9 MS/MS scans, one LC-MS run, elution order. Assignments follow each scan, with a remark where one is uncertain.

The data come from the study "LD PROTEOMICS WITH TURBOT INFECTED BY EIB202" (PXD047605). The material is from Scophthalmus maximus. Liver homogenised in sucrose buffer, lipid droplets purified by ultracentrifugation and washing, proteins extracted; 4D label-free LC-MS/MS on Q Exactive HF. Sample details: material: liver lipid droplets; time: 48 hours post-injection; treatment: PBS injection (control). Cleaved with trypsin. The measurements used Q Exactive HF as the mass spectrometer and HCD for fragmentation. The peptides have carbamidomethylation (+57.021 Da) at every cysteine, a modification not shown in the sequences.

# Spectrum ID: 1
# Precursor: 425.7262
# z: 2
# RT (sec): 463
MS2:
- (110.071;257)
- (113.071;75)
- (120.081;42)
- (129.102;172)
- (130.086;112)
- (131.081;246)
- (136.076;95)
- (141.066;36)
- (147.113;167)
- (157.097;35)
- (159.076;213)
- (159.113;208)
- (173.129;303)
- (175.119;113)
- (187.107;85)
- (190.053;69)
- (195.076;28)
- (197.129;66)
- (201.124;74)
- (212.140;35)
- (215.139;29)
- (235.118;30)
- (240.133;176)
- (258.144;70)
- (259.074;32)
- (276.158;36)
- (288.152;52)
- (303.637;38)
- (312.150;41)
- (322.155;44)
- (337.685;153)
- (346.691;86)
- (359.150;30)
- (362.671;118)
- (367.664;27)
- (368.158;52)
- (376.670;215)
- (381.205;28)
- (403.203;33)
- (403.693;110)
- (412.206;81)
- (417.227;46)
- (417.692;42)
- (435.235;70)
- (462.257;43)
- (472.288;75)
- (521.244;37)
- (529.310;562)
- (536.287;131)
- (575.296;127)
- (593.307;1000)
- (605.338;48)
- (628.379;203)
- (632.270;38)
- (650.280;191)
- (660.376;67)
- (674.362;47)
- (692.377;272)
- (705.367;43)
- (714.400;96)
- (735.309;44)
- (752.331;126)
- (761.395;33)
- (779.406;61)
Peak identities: 175.119: y1, 322.155: y2, 435.235: y3, 536.287: y4, 593.307: y5, 692.377: y6, 346.691: y6²⁺, 779.406: y7, 159.076: b2, 258.144: b3, 417.227: y3-H2O, 472.288: y4-CH4SO, 529.310: y5-CH4SO, 575.296: y5-H2O, 288.152: y5-H2O²⁺, 628.379: y6-CH4SO, 674.362: y6-H2O, 337.685: y6-H2O²⁺, 761.395: y7-H2O, 381.205: y7-H2O²⁺, 141.066: b2-H2O, 240.133: b3-H2O, 131.081: a2, 129.102: internal VG-CO, 157.097: internal VG, 159.113: internal SV-CO, 187.107: internal SV, 197.129: internal TL-H2O, 215.139: internal TL
ID: ASVGTLM(ox)R
Confidence: near certain, 99%
Precursor error: +0.0 ppm; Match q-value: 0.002

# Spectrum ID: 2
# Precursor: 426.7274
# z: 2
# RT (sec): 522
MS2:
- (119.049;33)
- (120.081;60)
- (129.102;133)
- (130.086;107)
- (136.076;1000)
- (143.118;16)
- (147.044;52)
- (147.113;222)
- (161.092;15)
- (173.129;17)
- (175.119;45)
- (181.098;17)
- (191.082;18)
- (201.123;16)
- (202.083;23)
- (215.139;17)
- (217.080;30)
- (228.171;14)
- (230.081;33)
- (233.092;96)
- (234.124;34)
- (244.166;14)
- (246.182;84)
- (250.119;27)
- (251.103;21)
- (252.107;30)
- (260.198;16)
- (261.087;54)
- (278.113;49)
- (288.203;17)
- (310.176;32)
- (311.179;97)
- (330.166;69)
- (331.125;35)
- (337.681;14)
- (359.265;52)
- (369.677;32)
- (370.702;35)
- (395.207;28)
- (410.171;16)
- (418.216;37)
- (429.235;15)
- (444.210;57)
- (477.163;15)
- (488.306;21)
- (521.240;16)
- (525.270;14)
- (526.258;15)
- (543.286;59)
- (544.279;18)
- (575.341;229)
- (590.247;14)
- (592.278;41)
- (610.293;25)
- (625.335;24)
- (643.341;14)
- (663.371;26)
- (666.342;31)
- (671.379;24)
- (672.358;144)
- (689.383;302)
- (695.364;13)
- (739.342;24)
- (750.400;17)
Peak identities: 147.113: y1, 246.182: y2, 359.265: y3, 488.306: y4, 575.341: y5, 689.383: y6, 278.113: b2, 129.102: y1-H2O, 130.086: y1-NH3, 228.171: y2-H2O, 671.379: y6-H2O, 672.358: y6-NH3, 261.087: b2-NH3, 477.163: b4-NH3, 590.247: b5-NH3, 250.119: a2, 418.216: p-NH3²⁺, 202.083: internal NS, 217.080: internal SE, 330.166: internal SEL, 331.125: internal NSE, 429.235: internal SELV, 444.210: internal NSEL, 136.076: Y immonium
ID: YNSELVK
Confidence: near certain, 98%
Precursor error: +1.6 ppm; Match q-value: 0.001

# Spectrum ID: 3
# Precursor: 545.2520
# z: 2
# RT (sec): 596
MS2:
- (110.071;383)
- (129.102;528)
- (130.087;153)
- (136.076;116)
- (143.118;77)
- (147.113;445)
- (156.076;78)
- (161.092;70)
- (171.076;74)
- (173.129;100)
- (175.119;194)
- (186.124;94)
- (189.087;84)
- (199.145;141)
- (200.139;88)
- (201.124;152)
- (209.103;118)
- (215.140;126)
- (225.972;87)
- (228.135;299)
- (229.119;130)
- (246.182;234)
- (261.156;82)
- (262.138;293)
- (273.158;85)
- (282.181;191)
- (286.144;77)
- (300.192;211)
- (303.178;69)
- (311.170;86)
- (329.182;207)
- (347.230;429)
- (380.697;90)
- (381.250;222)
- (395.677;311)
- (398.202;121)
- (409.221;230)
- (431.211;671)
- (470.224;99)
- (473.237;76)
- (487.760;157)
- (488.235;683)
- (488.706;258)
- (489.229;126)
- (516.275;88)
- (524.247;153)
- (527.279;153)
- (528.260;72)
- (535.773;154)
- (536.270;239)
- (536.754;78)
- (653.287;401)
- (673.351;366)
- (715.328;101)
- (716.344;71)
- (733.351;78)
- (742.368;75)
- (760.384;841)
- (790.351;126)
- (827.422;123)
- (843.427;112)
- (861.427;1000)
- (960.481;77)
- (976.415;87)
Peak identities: no ion series assigned
ID: unidentified

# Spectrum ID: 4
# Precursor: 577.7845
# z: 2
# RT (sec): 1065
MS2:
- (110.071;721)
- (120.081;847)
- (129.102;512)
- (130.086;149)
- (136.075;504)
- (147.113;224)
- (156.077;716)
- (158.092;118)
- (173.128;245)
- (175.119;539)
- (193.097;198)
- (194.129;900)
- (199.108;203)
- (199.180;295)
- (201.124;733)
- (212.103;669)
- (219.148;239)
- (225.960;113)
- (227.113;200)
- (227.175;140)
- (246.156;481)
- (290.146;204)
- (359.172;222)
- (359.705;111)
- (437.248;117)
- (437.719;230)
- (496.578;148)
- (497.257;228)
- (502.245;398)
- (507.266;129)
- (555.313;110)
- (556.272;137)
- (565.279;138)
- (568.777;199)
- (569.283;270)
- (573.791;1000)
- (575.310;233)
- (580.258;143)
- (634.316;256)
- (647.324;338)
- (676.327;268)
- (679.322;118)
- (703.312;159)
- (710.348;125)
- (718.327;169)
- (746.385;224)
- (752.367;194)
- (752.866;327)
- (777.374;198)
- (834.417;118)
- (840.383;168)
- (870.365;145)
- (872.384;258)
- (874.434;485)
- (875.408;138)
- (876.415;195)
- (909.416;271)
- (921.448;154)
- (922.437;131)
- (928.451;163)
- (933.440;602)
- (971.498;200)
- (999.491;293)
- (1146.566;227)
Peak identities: no ion series assigned
ID: not identified

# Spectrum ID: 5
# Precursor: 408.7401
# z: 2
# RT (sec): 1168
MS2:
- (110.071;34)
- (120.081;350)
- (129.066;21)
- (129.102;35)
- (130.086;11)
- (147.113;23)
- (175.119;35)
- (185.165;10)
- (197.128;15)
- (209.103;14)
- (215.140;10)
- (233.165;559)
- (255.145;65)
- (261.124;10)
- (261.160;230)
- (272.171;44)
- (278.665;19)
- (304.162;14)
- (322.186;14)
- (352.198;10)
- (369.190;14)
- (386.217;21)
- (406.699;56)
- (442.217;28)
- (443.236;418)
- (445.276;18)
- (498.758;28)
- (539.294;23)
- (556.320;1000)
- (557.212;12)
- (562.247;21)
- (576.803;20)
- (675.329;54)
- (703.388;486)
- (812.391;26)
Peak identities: 175.119: y1, 272.171: y2, 386.217: y3, 443.236: y4, 556.320: y5, 278.665: y5²⁺, 703.388: y6, 352.198: y6²⁺, 261.160: b2, 255.145: y2-NH3, 369.190: y3-NH3, 539.294: y5-NH3, 233.165: a2, 120.081: F immonium
ID: IFIGNPR
Confidence: near certain, 98%
Precursor error: +0.3 ppm; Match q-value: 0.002

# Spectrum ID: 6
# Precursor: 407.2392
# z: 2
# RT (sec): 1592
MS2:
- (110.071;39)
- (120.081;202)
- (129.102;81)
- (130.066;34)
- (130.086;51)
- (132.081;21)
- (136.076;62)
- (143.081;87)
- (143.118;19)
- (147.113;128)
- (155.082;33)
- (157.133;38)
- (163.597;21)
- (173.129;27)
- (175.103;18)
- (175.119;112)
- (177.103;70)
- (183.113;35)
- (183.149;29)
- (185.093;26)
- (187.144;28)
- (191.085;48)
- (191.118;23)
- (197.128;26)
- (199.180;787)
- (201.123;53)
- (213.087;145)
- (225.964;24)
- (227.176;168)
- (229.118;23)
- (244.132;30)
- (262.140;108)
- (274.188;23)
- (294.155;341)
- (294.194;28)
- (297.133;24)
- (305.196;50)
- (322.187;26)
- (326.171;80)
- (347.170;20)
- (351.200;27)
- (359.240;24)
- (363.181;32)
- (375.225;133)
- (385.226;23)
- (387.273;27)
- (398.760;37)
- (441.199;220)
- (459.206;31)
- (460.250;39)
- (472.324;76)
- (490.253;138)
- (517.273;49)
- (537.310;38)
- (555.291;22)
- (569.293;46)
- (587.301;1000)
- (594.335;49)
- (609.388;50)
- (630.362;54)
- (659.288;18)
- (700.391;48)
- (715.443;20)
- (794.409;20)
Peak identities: 147.113: y1, 262.140: y2, 375.225: y3, 490.253: y4, 587.301: y5, 294.155: y5²⁺, 700.391: y6, 227.176: b2, 129.102: y1-H2O, 130.086: y1-NH3, 244.132: y2-H2O, 569.293: y5-H2O, 199.180: a2, 185.093: internal PD-CO, 201.123: internal DL-CO, 213.087: internal PD, 229.118: internal DL, 326.171: internal LPD, 441.199: internal PDLD
ID: LLPDLDK
Confidence: near certain, 98%
Precursor error: -0.6 ppm; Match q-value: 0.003

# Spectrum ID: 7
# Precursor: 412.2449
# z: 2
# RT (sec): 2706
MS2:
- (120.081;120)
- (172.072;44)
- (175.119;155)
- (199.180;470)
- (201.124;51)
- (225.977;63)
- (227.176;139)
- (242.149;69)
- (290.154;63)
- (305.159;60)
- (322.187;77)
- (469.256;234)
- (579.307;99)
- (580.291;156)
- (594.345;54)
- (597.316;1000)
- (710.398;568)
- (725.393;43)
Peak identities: 175.119: y1, 322.187: y2, 597.316: y5, 710.398: y6, 227.176: b2, 305.159: y2-NH3, 580.291: y5-NH3, 199.180: a2, 120.081: F immonium
ID: LIAFGFR
Confidence: likely, 65%

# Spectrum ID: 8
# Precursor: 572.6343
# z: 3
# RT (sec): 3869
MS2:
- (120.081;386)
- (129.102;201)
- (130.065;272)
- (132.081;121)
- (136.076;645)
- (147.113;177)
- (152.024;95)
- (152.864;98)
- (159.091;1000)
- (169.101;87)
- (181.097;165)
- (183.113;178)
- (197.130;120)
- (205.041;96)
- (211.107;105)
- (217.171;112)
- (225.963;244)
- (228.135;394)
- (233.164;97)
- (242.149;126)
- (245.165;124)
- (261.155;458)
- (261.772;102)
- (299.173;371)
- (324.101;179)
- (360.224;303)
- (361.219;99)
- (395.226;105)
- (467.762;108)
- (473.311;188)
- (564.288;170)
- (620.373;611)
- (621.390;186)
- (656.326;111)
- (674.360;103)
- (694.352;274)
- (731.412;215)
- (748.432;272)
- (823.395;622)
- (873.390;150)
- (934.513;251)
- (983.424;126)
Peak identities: no ion series assigned
ID: not identified

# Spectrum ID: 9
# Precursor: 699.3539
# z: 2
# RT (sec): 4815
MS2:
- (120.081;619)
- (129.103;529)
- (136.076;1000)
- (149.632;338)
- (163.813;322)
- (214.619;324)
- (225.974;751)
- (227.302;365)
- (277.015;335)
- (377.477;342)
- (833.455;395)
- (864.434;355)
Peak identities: 833.455: y8, 136.076: Y immonium
ID: KSYADSGQSVSLR
Confidence: toss-up, 60%